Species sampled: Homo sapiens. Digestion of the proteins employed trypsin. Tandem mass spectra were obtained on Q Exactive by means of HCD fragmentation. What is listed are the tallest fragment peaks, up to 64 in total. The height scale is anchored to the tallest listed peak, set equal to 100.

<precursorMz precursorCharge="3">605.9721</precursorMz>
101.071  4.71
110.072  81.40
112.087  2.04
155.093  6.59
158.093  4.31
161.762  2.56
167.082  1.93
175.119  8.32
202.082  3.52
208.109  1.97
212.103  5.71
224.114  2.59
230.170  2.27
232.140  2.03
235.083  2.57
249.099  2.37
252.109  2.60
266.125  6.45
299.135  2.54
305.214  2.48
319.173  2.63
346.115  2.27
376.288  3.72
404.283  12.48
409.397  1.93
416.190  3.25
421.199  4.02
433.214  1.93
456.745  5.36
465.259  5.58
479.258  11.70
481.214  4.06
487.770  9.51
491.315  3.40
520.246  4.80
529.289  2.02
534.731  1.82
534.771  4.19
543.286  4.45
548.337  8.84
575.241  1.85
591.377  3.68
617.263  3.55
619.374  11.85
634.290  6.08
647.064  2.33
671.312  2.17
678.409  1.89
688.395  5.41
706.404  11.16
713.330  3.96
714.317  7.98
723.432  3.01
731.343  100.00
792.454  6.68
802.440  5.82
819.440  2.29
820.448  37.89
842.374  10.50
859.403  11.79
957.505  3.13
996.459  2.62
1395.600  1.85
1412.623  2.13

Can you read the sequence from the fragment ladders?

The precursor appears at m/z 605.9721 with charge 3+; its neutral mass is 1814.894 Da.

Starting from water plus a proton (19.018), the y series reads from the C-terminus:
y1 175.119: +156.101 = R
y2 232.140: +57.021 = G
y3 319.173: +87.033 = S
y4 433.214: +114.041 = N
y5 520.246: +87.032 = S
y6 634.290: +114.044 = N
y7 731.343: +97.053 = P
y8 859.403: +128.060 = Q
y9 996.459: +137.056 = H
y 1412.623: +416.164 = residues not identified by this step
Step from the last y ion to MH+: 403.28 = V with the terminal +304.21

b series read N-terminus first; origin at a proton (1.007):
b1 404.283: +403.276 = V with the terminal +304.21
b2 491.315: +87.032 = S
b3 548.337: +57.022 = G
b4 619.374: +71.037 = A
b5 706.404: +87.030 = S
b6 820.448: +114.044 = N
b7 957.505: +137.057 = H

The matched sequence, (tmtpro)-VSGASNHQPNSNSGR, has a theoretical mass of 1814.894 Da.

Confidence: firm
Ion assignments: 101.071 immonium Q; 110.072 immonium H; 112.087 immonium R-NH3; 158.093 y1-NH3+; 175.119 y1+; 202.082 SN internal; 208.109 y4-H2O++; 212.103 PN internal; 224.114 NH-CO internal; 232.140 y2+; 252.109 NH internal; 266.125 HQ internal; 299.135 PNS internal; 305.214 tag ion; 319.173 y3+; 376.288 a1+; 404.283 b1+; 416.190 y4-NH3+; 421.199 y8-H2O++; 433.214 y4+; 479.258 b7++; 491.315 b2+; 520.246 y5+; 534.771 b8-NH3++; 543.286 b8++; 548.337 b3+; 591.377 a4+; 617.263 y6-NH3+; 619.374 b4+; 634.290 y6+; 678.409 a5+; 688.395 b5-H2O+; 706.404 b5+; 713.330 y7-H2O+; 714.317 y7-NH3+; 731.343 y7+; 792.454 a6+; 802.440 b6-H2O+; 820.448 b6+; 842.374 y8-NH3+; 859.403 y8+; 957.505 b7+; 996.459 y9+; 1395.600 y14-NH3+; 1412.623 y14+